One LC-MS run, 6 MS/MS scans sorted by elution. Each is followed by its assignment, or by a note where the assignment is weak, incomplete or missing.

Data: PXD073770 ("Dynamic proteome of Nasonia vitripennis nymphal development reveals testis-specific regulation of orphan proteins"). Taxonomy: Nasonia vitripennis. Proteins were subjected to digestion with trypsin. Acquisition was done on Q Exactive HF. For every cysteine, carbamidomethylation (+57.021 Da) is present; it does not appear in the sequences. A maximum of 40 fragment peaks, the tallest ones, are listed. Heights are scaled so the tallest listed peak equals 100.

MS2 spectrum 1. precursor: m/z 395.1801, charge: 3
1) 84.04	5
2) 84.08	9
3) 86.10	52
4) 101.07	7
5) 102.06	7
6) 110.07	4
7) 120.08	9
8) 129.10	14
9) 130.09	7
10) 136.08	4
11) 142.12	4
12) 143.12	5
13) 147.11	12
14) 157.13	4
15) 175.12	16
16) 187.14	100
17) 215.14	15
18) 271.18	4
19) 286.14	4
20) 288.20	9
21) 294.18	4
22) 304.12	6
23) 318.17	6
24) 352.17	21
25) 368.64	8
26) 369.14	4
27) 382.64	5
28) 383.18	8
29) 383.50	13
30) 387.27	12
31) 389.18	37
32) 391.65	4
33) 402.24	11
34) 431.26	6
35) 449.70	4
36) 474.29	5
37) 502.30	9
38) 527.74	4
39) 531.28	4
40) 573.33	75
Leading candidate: EGVLSEENLR and a calcium ion in place of two protons (+37.947 Da), position not fixed by the fragments
Reliability: 0.70
Close rivals: none found
Peak annotations: y1 (175.12); y2 (288.20); y3 (402.24); y4 (531.28); y7²⁺ (449.70); y9²⁺ (527.74); y9³⁺ (352.17); b3 (286.14); y2-NH3 (271.18); a1 (102.06); precursor-H2O³⁺ (389.18); E-H2O immonium (84.04); L/I immonium (86.10)

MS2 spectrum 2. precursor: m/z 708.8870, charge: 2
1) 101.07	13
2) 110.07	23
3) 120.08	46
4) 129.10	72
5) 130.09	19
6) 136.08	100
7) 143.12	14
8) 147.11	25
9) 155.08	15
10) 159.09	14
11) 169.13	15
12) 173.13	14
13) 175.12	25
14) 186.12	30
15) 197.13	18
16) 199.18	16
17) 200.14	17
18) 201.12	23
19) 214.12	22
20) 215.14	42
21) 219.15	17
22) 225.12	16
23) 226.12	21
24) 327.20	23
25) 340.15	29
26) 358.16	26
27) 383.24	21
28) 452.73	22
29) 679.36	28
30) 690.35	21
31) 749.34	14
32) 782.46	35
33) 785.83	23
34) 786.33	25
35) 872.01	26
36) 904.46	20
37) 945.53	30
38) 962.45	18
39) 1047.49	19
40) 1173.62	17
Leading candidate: ELDLYSNVVHVK isolated at M+1
Reliability: 0.99
Close rivals: none found
Calculated monoisotopic mass: 1414.7456 Da; Source protein: Isocitrate dehydrogenase [NAD] subunit, mitochondrial (A0A7M7QYD1); Species: Nasonia vitripennis
Peak annotations: y1 (147.11); y3 (383.24); y7 (782.46); y8 (945.53); y10 (1173.62); b3 (358.16); y1-H2O (129.10); y1-NH3 (130.09); b2-H2O (225.12); b3-H2O (340.15); a2 (215.14); H immonium (110.07); Y immonium (136.08)

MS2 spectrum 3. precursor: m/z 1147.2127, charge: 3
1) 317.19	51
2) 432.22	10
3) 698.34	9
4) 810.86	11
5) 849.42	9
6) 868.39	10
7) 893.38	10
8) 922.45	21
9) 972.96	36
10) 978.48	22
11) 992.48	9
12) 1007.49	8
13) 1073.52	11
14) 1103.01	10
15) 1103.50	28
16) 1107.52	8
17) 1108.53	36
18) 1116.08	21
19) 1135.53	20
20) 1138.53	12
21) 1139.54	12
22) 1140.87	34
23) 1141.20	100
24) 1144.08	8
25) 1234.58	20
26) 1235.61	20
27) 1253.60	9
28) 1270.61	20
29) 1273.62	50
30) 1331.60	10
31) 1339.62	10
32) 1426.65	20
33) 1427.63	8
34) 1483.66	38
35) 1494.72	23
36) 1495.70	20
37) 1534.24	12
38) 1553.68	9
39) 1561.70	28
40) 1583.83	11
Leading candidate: DGSIYELDGRKPYPINHGSSNSETFLEDAAR isolated at M+1
Reliability: 0.90
Close rivals: none found
Calculated monoisotopic mass: 3437.6124 Da; Source protein: Ubiquitin carboxyl-terminal hydrolase (100118820, A0A7M7TE66); Species: Nasonia vitripennis
Peak annotations: y3 (317.19); y4 (432.22); y8 (922.45); y10 (1138.53); y12 (1339.62); y13 (1426.65); y14 (1483.66); y15²⁺ (810.86); y18²⁺ (972.96); y20²⁺ (1103.01); y23²⁺ (1273.62); y30³⁺ (1108.53); b8 (893.38); b13 (1494.72); b17²⁺ (978.48); b28²⁺ (1561.70); y11-H2O (1234.58); b27-NH3²⁺ (1495.70); precursor-H2O³⁺ (1140.87); precursor-NH3³⁺ (1141.20); y10 13C (1139.54)

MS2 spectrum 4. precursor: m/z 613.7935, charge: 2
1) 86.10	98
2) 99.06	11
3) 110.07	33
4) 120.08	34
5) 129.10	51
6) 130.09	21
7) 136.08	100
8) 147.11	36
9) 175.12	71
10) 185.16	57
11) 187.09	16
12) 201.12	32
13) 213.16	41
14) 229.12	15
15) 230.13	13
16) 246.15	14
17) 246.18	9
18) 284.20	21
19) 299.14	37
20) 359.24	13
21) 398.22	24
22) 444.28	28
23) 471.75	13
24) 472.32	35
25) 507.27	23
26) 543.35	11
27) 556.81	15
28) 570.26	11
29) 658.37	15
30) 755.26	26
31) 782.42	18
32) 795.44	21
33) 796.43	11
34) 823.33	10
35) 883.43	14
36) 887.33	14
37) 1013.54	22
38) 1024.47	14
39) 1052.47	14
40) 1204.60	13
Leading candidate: YYGAYDLLAR and a sodium ion in place of a proton (+21.982 Da), position not fixed by the fragments
Reliability: 0.40
Close rivals: none found
Peak annotations: y1 (175.12); y2 (246.15); y3 (359.24); y4 (472.32); b6 (755.26); b9 (1052.47); y8-NH3 (883.43); a2 (299.14); a9 (1024.47); L/I immonium (86.10); Y immonium (136.08)

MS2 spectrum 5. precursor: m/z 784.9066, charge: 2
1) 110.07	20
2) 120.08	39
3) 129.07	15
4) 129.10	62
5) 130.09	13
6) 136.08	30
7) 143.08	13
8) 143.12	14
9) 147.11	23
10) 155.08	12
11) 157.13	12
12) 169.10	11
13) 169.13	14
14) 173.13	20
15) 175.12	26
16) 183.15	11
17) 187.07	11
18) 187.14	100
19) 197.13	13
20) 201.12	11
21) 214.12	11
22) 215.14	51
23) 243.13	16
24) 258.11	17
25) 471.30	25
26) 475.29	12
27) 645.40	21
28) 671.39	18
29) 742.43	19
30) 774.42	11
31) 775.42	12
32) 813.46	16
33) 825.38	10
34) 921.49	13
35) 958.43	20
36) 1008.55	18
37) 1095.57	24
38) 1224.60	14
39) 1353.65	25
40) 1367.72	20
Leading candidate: TIEESSFEGLTNLK isolated at M+1
Reliability: 0.90
Close rivals: none found
Calculated monoisotopic mass: 1566.7777 Da; Source protein: Chaoptin (100119402, A0A7M7GDB0); Species: Nasonia vitripennis
Peak annotations: y1 (147.11); y4 (475.29); y6 (645.40); y7 (774.42); y8 (921.49); y9 (1008.55); y10 (1095.57); y11 (1224.60); y12 (1353.65); b2 (215.14); y1-H2O (129.10); y1-NH3 (130.09); b2-H2O (197.13); a2 (187.14); int. EG (187.07); int. IE (243.13); F immonium (120.08); y7 13C (775.42)

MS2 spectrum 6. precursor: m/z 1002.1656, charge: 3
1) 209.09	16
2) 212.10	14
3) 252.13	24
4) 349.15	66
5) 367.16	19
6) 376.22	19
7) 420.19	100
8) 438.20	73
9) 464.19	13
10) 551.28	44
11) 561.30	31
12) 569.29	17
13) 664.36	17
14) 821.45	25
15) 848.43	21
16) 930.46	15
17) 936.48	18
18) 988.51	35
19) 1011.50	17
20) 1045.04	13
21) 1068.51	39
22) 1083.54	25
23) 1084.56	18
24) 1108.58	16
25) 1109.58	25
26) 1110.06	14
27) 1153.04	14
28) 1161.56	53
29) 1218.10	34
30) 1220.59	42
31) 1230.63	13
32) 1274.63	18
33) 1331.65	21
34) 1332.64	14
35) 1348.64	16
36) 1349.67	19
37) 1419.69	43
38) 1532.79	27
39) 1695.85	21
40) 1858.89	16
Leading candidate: EPASALLWNYYYLAQHFDFLGQTQK isolated at M+1
Reliability: 0.99
Close rivals: none found
Calculated monoisotopic mass: 3002.4603 Da; Source protein: N-alpha-acetyltransferase 15, NatA auxiliary subunit (A0A7M7Q6R8); Species: Nasonia vitripennis
Peak annotations: y3 (376.22); y5 (561.30); y7 (821.45); y8 (936.48); y9 (1083.54); y10 (1220.59); y11 (1348.64); y12 (1419.69); y13 (1532.79); y14 (1695.85); y14²⁺ (848.43); y15 (1858.89); y16²⁺ (1011.50); y17²⁺ (1068.51); y18²⁺ (1161.56); y19²⁺ (1218.10); y20²⁺ (1274.63); b6 (569.29); y11-NH3 (1331.65); y18-NH3²⁺ (1153.04); b2-H2O (209.09); b4-H2O (367.16); b5-H2O (438.20); b6-H2O (551.28); b7-H2O (664.36); int. WNY (464.19)